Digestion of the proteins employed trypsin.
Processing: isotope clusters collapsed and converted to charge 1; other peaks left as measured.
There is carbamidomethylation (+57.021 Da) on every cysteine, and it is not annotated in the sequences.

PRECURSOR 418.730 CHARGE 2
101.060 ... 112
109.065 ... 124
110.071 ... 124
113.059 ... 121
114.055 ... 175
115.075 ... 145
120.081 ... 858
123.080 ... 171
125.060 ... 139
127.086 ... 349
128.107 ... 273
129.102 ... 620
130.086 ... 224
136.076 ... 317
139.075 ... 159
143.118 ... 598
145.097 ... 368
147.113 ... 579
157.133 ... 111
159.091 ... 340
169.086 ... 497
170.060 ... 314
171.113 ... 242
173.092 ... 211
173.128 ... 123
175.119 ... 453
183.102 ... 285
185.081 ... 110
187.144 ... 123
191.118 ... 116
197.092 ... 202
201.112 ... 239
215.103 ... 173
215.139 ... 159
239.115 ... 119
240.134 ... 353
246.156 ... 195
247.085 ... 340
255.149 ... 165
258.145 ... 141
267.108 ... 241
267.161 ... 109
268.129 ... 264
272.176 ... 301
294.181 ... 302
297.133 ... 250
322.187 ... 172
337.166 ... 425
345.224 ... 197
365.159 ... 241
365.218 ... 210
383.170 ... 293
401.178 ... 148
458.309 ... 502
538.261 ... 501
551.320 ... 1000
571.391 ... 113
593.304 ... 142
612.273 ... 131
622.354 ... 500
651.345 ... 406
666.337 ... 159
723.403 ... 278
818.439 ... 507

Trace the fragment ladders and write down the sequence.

The neutral mass calculated from the precursor m/z 418.730 and charge 2+ is 835.445 Da.

y series from the C-terminal end, starting value H2O + H+ (19.018):
y1 147.113: +128.095 = K
y2 294.181: +147.068 = F
y3 365.218: +71.037 = A
y5 551.320: +186.102 = perhaps S + V (order unknown)
y6 622.354: +71.034 = A
y7 723.403: +101.049 = T
Taking the last y ion from MH+ leaves 113.05 = A with the terminal +42.01

b ladder, read from the N-terminal end, beginning with a proton (1.007):
b1 114.055: +113.048 = A with the terminal +42.01
b2 215.103: +101.048 = T

Partial sequence: (ac)-ATA<186.102>AFK.

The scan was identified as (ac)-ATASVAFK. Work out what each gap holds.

Gap 186.102 -> SV (186.100)
The whole peptide comes to 835.444 Da, against 835.445 measured.

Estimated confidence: confident
Fragment annotation: b1 at 114.055, imm F at 120.081, y1-H2O at 129.102, y1-NH3 at 130.086, y1 at 147.113, b2-H2O at 197.092, b2 at 215.103, a3 at 258.145, y5-H2O++ at 267.161, b3-H2O at 268.129, y2 at 294.181, y3 at 365.218, y5 at 551.320, y6 at 622.354, y7 at 723.403